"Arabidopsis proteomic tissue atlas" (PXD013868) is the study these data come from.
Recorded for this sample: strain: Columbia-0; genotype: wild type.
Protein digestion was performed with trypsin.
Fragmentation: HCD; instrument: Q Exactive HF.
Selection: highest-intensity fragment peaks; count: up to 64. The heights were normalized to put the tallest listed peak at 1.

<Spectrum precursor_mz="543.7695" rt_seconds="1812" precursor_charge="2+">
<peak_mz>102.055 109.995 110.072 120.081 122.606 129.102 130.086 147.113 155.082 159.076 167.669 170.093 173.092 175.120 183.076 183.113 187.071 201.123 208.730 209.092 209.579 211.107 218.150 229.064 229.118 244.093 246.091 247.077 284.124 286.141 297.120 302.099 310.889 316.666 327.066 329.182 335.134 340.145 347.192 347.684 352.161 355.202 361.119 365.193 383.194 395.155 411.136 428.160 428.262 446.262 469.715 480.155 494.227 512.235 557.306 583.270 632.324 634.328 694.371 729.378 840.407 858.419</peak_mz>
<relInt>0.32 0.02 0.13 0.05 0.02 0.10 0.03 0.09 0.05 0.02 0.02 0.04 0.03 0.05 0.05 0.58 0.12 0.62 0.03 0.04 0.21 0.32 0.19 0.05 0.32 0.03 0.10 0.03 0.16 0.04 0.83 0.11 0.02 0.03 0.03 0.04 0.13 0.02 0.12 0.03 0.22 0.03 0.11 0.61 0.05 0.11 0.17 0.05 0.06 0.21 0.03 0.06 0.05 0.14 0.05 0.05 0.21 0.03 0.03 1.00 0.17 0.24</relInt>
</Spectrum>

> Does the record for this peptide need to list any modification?
Nope.

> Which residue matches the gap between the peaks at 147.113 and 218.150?
Delta = 71.037; match: alanine (A) (residue mass 71.037).

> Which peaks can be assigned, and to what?
147.113 (y1 +K) | 218.150 (y2 +A) | 347.192 (y3 +E) | 446.262 (y4 +V) | 632.324 (y6 +GE) | 316.666 (y6^2+) | 729.378 (y7 +P) | 365.193 (y7^2+) | 858.419 (y8 +E) | 229.118 (b2 +EV) | 512.235 (b5 +EPG) | 129.102 (y1-H2O) | 130.086 (y1-NH3) | 329.182 (y3-H2O) | 840.407 (y8-H2O) | 211.107 (b2-H2O) | 494.227 (b5-H2O) | 102.055 (a1) | 201.123 (a2) | 155.082 (int(PG)) | 159.076 (int(GE-CO)) | 187.071 (int(GE)) | 284.124 (int(EPG)) | 286.141 (int(GEV)) | 383.194 (int(VEPG)) | 583.270 (int(PGEVEA))

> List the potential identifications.
EVEPGEVEAK
Estimated confidence: 99%

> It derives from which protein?
Tetratricopeptide repeat (TPR)-containing protein (C24_LOCUS26457, A0A5S9YHS6), residues 72 to 81 (shared; other genes: 4).

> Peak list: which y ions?
y1, y2, y3, y4, y6, y7 and y8.

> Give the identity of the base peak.
At m/z 729.378: y7, corresponding to the last 7 residues (PGEVEAK), charge 1+.

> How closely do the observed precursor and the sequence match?
Compared with the calculated m/z (543.7693), the error amounts to +0.3 ppm.